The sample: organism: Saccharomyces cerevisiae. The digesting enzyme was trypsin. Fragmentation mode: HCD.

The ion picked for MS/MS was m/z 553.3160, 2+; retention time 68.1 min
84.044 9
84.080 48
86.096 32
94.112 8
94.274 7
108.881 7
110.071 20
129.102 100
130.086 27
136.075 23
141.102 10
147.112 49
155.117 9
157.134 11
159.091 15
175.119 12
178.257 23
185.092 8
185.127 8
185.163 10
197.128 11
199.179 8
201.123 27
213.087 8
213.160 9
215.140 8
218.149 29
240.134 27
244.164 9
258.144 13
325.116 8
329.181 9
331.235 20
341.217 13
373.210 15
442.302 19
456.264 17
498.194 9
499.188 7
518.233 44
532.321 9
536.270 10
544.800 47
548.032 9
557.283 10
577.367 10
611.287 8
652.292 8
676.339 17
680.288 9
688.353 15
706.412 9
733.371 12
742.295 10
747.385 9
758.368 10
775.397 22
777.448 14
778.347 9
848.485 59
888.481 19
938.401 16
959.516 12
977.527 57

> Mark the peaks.
129.102 (y_1-H2O) | 848.485 (y_8) | 977.527 (y_9) | 147.112 (y_1) | 84.080 (Imm-K-NH3) | 544.800 (precursor-NH3^2+) | 86.096 (Imm-L/I) | 218.149 (y_2) | 240.134 (b_2-H2O) | 201.123 (y_2-NH3) | 130.086 (y_1-NH3) | 775.397 (b_7) | 331.235 (y_3) | 888.481 (b_8) | 777.448 (y_7) | 258.144 (b_2) | 959.516 (b_9) | 157.134 (int. LA-CO) | 758.368 (b_7-NH3) | 577.367 (y_5) | 185.163 (int. VL-CO) | 329.181 (b_3) | 213.160 (int. VL) | 84.044 (Imm-E-H2O) | 706.412 (y_6) | 185.127 (int. LA)

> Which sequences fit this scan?
  KEAAEFVLAK	0.99

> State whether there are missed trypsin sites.
Number missed: 1, directly after K1.

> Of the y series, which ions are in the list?
y1, y2, y3, y5, y6, y7, y8 and y9.